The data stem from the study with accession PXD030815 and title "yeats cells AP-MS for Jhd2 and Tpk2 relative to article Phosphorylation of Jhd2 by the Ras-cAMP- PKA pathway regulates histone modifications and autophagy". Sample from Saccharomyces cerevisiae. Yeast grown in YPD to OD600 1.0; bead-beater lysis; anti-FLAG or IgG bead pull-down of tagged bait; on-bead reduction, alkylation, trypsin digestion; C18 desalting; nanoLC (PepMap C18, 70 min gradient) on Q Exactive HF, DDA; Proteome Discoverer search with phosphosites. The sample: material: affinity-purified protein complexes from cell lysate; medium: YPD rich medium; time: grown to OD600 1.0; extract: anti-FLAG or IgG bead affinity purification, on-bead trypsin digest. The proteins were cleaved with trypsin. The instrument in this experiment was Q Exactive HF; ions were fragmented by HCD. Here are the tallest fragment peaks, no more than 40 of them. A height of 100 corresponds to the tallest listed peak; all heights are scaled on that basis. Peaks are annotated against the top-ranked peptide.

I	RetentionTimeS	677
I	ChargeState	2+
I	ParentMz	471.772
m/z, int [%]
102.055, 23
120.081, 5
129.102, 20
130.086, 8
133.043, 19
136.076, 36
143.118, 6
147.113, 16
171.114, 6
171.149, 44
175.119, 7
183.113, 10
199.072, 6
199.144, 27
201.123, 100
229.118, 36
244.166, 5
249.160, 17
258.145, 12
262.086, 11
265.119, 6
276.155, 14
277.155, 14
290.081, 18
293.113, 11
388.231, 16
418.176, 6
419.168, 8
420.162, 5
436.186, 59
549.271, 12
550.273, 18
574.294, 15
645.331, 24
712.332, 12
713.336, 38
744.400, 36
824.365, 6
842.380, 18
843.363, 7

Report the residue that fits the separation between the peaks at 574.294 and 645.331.
The spacing of 71.037 matches alanine (A), whose residue mass is 71.037.

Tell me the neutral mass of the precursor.
Result 941.529 Da; calc: (m/z − 1.00728) × 2.

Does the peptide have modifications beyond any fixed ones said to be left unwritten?
No, nothing to report.

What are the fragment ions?
175.119: y1 +R; 388.231: y3 +VN; 574.294: y5 +AD; 645.331: y6 +A; 744.400: y7 +V; 199.144: b2 +VV; 171.149: a2

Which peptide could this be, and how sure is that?
VVVAADVNR
Estimated confidence: very high

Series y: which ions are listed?
y1, y3, y5, y6 and y7.

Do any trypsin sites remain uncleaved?
None present.

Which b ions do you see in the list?
b2.